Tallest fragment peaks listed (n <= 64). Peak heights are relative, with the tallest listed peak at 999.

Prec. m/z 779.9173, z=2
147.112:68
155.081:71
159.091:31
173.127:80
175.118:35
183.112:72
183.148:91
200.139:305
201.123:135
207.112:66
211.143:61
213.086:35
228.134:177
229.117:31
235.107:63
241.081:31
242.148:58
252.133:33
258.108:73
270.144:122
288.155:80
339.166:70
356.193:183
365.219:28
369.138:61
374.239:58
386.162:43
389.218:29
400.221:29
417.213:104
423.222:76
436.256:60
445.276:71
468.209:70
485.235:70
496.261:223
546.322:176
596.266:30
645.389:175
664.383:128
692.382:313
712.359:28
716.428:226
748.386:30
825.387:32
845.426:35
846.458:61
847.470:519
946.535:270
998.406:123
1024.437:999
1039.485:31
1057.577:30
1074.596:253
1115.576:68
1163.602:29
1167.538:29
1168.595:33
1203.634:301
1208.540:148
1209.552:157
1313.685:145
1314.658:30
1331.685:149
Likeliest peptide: NLQEQVMAVTAQVK
Conf.: confident
Mods: none
Formula: C66H115N19O22S
Mass error: +1.0 ppm
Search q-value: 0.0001
From protein: Neuroguidin (NGDN, Q8NEJ9)
Residues: 20-33
Observed mass: 1557.820 Da
Order not fixed by the main ion series: N1-L2, Q12-V13
Fragment assignments: 847.470: y8 | 200.139: a2 | 1203.634: y11 | 946.535: y9 | 1074.596: y10 | 716.428: y7 | 356.193: b3 | 228.134: b2 | 546.322: y5 | 645.389: y6 | 1331.685: y12 | 1313.685: y12-18 | 201.123: internal-VT | 173.127: internal-VT-28 | 258.108: internal-QE | 183.112: internal-VT-18 | 445.276: y4 | 468.209: b4-17 | 339.166: b3-17 | 485.235: b4 | 147.112: y1 | 374.239: y3 | 242.148: internal-LQ | 825.387: b7-18 | 1314.658: y12-17 | 1057.577: y10-17 | 596.266: b5-17 | 712.359: b6

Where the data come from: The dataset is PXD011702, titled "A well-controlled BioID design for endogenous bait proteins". Sample origin: Homo sapiens. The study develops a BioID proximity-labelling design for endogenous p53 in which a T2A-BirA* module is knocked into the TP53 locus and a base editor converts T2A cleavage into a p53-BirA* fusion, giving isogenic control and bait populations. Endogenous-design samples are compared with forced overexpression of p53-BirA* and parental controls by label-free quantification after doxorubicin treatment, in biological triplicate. The peptides result from digestion with trypsin. The peptides were measured on Q Exactive. Note that fragments of known charge are reported as if singly charged.